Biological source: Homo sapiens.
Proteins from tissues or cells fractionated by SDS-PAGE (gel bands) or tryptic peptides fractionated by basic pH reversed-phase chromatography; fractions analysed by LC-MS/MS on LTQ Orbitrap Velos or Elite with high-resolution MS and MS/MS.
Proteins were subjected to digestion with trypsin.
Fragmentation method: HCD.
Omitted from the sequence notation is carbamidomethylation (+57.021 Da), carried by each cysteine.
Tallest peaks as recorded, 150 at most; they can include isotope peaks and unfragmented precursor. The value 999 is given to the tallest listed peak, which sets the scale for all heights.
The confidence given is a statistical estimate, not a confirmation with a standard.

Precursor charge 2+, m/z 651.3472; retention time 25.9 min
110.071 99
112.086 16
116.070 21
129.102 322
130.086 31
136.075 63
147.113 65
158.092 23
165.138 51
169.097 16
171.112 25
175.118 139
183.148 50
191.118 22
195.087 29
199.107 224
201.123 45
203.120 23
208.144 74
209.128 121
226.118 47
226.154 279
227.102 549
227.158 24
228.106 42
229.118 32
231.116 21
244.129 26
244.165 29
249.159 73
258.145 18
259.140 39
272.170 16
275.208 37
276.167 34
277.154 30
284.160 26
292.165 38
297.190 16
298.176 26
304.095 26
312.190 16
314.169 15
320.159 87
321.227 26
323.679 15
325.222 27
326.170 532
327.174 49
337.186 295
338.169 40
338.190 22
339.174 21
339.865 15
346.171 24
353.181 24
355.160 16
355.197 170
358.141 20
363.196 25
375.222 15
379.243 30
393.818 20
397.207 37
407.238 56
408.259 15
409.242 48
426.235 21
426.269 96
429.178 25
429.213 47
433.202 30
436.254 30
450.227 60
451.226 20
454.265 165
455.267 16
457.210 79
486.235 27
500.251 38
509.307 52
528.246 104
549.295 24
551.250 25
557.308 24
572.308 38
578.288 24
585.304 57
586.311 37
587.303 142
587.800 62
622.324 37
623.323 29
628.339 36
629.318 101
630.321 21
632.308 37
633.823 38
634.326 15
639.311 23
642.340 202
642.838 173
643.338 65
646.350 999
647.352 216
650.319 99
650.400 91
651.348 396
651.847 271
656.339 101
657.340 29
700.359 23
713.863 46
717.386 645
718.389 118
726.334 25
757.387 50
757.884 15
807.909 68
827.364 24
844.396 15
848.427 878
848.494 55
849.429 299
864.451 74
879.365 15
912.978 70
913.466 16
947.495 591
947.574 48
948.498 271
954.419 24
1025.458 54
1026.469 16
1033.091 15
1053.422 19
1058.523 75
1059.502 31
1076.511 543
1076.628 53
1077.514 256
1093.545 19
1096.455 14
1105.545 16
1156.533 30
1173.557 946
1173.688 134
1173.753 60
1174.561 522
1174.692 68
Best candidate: KPEVMAPVSSTR, 99%
Modifications: none
Chemical formula: C55H96N16O18S
Calculated mass: 1300.6809 Da
Share of listed intensity explained: 64%
Bonds covered: 11 of 11
Species: Homo sapiens
Precursor neutral mass: 1300.680 Da
Order not fixed by the main ion series: none
Ions assigned: 112.09 (imm. R-NH3) | 158.09 (y1-NH3) | 169.10 (internal AP) | 175.12 (y1) | 199.11 (internal PE-CO) | 201.12 (internal EV-CO) | 203.12 (internal VM-CO) | 208.14 (b2-H2O) | 209.13 (b2-NH3) | 226.15 (b2) | 227.10 (internal PE) | 227.16 (b2 M+1) | 228.11 (internal PE M+1) | 229.12 (internal EV) | 231.12 (internal VM) | 259.14 (y2-NH3) | 276.17 (y2) | 284.16 (internal PVS) | 320.16 (b6-NH3++) | 323.68 (y6++) | 326.17 (internal PEV) | 327.17 (internal PEV M+1) | 337.19 (b3-H2O) | 338.17 (b3-NH3) | 338.19 (b3-H2O M+1) | 339.17 (b3-NH3 M+1) | 346.17 (y3-NH3) | 355.20 (b3) | 363.20 (y3) | 426.27 (a4) | 433.20 (y4-NH3) | 436.25 (b4-H2O) | 450.23 (y4) | 451.23 (y4 M+1) | 454.27 (b4) | 455.27 (b4 M+1) | 457.21 (internal PEVM) | 528.25 (internal PEVMA) | 549.30 (y5) | 557.31 (a5) | 578.29 (y11-H2O++) | 585.30 (b5) | 586.31 (b5 M+1) | 587.30 (y11++) | 587.80 (y11++ M+1) | 628.34 (y6-H2O) | 629.32 (y6-NH3) | 630.32 (y6-NH3 M+1) | 639.31 (b6-NH3) | 642.34 (precursor-H2O++) | 642.84 (precursor-H2O++ M+1) | 643.34 (precursor-H2O++ M+2) | 646.35 (y6) | 647.35 (y6 M+1) | 651.35 (precursor++) | 651.85 (precursor++ M+1) | 656.34 (b6) | 657.34 (b6 M+1) | 700.36 (y7-NH3) | 717.39 (y7) | 718.39 (y7 M+1) | 848.43 (y8) | 849.43 (y8 M+1) | 947.50 (y9) | 948.50 (y9 M+1) | 1058.52 (y10-H2O) | 1059.50 (y10-NH3)